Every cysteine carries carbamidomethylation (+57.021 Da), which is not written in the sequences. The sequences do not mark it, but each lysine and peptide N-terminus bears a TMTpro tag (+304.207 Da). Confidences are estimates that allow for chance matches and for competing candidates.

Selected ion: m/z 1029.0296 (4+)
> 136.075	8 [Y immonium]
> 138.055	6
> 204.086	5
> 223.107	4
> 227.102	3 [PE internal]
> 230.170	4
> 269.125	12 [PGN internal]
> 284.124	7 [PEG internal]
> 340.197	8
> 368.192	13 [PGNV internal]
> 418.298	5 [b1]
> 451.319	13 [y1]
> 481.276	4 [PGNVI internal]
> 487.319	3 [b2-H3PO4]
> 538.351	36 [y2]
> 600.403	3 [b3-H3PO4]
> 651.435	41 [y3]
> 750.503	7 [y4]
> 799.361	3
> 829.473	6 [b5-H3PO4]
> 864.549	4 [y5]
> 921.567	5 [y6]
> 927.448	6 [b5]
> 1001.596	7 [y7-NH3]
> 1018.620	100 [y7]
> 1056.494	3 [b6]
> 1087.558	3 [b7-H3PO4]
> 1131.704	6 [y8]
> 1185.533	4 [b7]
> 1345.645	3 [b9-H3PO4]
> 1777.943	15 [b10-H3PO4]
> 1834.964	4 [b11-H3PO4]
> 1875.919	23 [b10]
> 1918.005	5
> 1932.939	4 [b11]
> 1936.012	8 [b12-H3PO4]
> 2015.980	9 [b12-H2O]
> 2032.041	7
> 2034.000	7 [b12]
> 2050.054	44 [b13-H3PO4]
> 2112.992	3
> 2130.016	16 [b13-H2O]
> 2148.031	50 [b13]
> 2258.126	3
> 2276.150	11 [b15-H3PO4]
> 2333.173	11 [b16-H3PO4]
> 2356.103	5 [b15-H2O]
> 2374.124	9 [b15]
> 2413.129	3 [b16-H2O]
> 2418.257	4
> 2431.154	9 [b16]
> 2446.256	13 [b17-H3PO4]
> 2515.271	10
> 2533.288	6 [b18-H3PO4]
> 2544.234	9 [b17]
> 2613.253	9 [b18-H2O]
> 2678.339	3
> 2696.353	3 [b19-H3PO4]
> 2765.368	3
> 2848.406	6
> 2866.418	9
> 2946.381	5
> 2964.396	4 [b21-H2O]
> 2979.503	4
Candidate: IS(+79.97)LNDEEEEKGTNPEGLSYSTLPGNVISK (prob. 99%)
Mods: phosphorylation on S2
Intensity explained: 86%
Backbone bonds with an ion: 19 of 28
Protein: Adhesion G protein-coupled receptor B3 (Adgrb3, D4A831)
Species: Rattus norvegicus
Observed mass: 4112.089 Da
Order not fixed by the main ion series: S2-D5, E8-K10, P14-E15, S18-T21

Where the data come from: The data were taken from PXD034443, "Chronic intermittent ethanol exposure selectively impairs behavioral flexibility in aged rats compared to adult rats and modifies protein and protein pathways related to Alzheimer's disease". The sample was sourced from Rattus norvegicus. Recorded for this sample: material: hippocampus; time: young adult (8 weeks old at start); extract: phosphopeptide enrichment; tmt mix: ethanol gavage and water gavage rats; fraction: 3. Enzymatic digestion was performed using trypsin. Instrument of acquisition: Q Exactive HF.